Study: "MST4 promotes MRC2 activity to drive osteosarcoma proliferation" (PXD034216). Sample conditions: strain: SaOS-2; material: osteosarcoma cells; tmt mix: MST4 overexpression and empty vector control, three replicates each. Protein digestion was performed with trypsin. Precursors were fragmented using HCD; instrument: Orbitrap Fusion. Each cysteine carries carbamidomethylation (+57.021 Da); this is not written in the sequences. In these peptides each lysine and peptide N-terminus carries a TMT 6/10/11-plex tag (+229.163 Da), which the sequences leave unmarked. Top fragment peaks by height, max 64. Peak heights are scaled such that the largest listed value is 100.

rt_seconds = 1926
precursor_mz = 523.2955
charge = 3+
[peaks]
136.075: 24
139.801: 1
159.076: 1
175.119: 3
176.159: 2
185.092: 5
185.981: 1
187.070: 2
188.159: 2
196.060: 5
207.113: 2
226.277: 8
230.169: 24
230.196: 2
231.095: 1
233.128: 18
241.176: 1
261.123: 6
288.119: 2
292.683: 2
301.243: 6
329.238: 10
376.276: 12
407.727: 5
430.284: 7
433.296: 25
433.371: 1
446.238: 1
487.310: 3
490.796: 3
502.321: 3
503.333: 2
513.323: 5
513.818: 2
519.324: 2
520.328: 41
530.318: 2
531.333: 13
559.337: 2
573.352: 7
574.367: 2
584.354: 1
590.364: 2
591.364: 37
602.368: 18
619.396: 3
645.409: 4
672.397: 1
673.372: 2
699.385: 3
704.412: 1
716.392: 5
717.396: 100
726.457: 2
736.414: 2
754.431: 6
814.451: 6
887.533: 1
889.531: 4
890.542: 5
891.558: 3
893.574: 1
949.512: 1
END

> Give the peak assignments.
  376.276 y1
  433.296 y2
  520.328 y3
  591.364 y4
  754.431 y5
  329.238 b1
  430.284 b2
  531.333 b3
  602.368 b4
  717.396 b5
  814.451 b6
  502.321 y3-18
  573.352 y4-18
  736.414 y5-18
  513.323 b3-18
  584.354 b4-18
  699.385 b5-18
  301.243 a1
  503.333 a3
  159.076 internal AS
  187.070 internal AD
  233.128 internal PY-28
  261.123 internal PY
  288.119 internal TAD
  136.075 Imm-Y
  230.169 intact tag

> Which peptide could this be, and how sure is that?
VTTADPYASGK 0.99

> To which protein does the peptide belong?
Large ribosomal subunit protein bL19m (MRPL19, P49406), residues 119 to 129.

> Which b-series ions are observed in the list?
b1, b2, b3, b4, b5 and b6.